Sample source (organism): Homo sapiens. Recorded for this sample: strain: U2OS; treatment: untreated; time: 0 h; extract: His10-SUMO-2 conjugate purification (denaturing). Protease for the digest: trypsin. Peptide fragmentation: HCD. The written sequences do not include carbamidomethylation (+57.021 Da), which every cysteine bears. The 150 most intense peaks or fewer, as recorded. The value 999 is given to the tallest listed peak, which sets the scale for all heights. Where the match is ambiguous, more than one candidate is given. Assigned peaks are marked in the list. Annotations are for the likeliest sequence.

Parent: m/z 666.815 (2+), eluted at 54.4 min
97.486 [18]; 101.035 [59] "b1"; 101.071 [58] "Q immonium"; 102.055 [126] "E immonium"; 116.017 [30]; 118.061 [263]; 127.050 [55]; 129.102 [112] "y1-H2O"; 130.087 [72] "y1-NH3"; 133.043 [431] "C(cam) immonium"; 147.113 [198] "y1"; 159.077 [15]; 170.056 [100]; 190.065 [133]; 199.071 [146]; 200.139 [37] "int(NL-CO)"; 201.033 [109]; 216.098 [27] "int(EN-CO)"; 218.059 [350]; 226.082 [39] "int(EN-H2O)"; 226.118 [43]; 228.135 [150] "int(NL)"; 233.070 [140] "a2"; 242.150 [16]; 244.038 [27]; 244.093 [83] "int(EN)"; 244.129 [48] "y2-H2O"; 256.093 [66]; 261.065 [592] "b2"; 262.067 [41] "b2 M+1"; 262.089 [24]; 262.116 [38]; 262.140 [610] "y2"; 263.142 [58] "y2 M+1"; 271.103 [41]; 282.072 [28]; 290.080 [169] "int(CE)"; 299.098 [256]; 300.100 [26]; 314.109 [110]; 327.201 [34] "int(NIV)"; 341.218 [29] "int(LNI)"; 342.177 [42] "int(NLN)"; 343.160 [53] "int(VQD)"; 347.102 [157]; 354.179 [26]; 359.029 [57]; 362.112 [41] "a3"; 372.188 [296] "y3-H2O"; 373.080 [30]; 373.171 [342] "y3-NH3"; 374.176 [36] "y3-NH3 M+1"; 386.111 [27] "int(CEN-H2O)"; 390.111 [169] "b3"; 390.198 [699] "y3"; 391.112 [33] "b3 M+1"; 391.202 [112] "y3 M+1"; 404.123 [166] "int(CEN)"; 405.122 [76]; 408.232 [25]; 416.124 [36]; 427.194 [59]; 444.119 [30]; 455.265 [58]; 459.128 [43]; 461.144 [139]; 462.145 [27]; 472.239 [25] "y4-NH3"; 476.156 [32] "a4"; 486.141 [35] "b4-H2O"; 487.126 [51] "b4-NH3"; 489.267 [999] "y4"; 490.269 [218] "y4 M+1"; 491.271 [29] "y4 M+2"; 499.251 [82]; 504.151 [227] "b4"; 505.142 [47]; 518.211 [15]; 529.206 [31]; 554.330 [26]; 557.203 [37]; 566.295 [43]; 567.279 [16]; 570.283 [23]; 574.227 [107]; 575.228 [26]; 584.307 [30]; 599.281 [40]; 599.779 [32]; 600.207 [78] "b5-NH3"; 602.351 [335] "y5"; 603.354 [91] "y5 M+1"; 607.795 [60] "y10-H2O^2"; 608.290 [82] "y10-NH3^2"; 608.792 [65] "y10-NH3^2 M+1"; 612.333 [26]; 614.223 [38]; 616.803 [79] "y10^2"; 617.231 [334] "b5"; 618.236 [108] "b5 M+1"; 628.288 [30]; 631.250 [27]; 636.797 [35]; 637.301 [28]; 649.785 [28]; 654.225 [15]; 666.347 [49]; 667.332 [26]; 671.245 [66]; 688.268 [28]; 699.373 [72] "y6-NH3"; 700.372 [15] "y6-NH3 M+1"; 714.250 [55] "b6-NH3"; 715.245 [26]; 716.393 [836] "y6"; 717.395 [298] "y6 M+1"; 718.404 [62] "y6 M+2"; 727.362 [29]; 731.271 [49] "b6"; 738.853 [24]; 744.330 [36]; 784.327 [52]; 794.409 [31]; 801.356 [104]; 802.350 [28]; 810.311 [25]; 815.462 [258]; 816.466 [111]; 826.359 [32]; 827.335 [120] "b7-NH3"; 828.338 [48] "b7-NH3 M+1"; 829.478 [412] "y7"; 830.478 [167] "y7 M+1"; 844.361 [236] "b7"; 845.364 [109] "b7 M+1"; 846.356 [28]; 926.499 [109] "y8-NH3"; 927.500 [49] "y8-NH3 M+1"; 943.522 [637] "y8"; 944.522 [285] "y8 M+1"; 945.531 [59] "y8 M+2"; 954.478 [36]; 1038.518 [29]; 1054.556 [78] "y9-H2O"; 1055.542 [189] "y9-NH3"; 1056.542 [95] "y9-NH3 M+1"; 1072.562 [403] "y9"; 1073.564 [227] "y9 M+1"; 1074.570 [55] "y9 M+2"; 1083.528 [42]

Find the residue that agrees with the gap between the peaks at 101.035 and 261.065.
Subtraction gives 160.030, which matches the residue mass of cysteine (C) with carbamidomethylation (160.031).

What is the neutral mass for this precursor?
Result 1331.615 Da; calc: (m/z − 1.00728) × 2.

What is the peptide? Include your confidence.
(+43.01)-GCENLNIVQDK (99%)

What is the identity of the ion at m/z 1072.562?
m/z 1072.562: y9, the last 9 residues (ENLNIVQDK), charge 1+.

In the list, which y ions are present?
y1, y2, y3, y4, y5, y6, y7, y8, y9 and y10.